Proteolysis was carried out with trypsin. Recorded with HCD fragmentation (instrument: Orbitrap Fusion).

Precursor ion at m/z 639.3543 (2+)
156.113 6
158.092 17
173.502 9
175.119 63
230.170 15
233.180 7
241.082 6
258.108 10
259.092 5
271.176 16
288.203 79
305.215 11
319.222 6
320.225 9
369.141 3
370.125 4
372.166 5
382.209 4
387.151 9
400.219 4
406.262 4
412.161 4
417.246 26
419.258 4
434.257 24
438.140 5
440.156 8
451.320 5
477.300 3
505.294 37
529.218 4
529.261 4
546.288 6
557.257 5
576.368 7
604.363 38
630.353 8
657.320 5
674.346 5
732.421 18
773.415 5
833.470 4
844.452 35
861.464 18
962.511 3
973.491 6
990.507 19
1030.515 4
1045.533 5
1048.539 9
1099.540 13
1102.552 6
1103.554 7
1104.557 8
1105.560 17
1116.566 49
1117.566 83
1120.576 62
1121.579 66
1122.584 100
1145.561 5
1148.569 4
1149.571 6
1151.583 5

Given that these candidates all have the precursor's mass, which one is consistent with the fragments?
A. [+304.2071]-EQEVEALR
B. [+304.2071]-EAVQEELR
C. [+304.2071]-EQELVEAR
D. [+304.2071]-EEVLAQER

Candidate B.

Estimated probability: 99%
Annotation: y(1)-NH3 at 158.092, y(1) at 175.119, int. EE-H2O at 241.082, int. QE at 258.108, int. EE at 259.092, y(2)-NH3 at 271.176, y(2) at 288.203, whole tag at 305.215, int. QEE-H2O at 369.141, int. QEE at 387.151, y(3)-NH3 at 400.219, a(1) at 406.262, y(3) at 417.246, b(1) at 434.257, a(2) at 477.300, b(2) at 505.294, y(4)-NH3 at 529.261, y(4) at 546.288, a(3) at 576.368, b(3) at 604.363, p-H2O²⁺ at 630.353, y(5)-NH3 at 657.320, y(5) at 674.346, b(4) at 732.421, y(6) at 773.415, a(5) at 833.470, y(7) at 844.452, b(5) at 861.464, a(6) at 962.511, b(6) at 990.507